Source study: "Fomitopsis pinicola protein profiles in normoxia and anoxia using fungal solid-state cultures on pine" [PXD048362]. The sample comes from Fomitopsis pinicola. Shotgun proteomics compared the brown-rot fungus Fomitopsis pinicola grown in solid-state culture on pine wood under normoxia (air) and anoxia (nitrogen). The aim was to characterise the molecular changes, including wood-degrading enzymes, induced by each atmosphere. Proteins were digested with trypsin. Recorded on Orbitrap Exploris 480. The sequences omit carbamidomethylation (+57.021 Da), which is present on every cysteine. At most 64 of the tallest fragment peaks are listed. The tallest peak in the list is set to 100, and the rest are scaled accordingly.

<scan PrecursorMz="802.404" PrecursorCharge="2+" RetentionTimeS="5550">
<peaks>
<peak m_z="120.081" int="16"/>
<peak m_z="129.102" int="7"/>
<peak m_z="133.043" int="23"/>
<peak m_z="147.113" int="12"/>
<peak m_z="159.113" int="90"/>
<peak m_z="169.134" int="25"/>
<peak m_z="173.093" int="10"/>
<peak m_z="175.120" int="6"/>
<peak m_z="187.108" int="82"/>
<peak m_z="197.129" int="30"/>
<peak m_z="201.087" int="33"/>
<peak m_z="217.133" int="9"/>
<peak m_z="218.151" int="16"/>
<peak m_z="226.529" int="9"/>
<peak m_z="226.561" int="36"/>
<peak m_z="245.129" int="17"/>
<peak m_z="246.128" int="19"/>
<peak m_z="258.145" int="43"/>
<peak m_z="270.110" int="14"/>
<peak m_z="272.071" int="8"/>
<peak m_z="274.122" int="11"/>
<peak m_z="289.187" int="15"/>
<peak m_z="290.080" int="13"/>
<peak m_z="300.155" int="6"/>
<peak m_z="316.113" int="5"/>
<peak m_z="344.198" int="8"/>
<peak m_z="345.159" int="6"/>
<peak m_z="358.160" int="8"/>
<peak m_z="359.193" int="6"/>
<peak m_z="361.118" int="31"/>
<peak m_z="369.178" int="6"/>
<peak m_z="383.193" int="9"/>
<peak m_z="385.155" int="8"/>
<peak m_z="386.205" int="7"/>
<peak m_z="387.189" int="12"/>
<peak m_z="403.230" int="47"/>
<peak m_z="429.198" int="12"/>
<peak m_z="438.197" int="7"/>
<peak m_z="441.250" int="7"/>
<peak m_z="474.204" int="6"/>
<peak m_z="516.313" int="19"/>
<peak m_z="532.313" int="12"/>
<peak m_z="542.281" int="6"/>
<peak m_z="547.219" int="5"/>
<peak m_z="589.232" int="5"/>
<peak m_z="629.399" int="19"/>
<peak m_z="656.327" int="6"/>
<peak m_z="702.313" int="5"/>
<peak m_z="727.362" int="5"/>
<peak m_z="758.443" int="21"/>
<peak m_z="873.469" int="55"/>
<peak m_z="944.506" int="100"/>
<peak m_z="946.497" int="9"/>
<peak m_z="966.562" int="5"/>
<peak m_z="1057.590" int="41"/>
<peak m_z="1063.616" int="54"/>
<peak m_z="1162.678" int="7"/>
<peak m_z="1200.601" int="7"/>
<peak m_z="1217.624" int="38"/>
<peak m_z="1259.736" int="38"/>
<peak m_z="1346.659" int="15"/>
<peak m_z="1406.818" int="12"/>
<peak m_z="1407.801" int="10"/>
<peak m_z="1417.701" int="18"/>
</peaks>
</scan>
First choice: SVAECLADELINAAK, probability 99%
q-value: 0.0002 | Observed mass: 1602.793 Da | Order not shown by the fragments: S1-V2
Fragment matches:
129.102 y1-18
133.043 C(cam) immonium
147.113 y1
159.113 a2
173.093 int(AE-28)
187.108 b2
201.087 int(AE)
218.151 y2
246.128 int(CL-28)
258.145 b3
272.071 int(EC-18)
274.122 int(CL)
289.187 y3
290.080 int(EC)
300.155 int(VAE)
316.113 int(ADE)
345.159 int(CLA)
358.160 int(DEL)
359.193 a4
361.118 int(AEC)
369.178 b4-18
386.205 y4-17
387.189 b4
403.230 y4
429.198 int(LADE)
474.204 int(AECL)
516.313 y5
547.219 b5
629.399 y6
758.443 y7
873.469 y8
944.506 y9
1057.590 y10
1200.601 y11-17
1217.624 y11
1346.659 y12
1417.701 y13
Further peaks fit a co-eluting peptide: VPFPVPTTYITVLR (2+, m/z 801.97): y1 175.120, b2 197.129, b3 344.198, b4 441.250, y8 966.562, y9 1063.616, y10 1162.678, y11 1259.736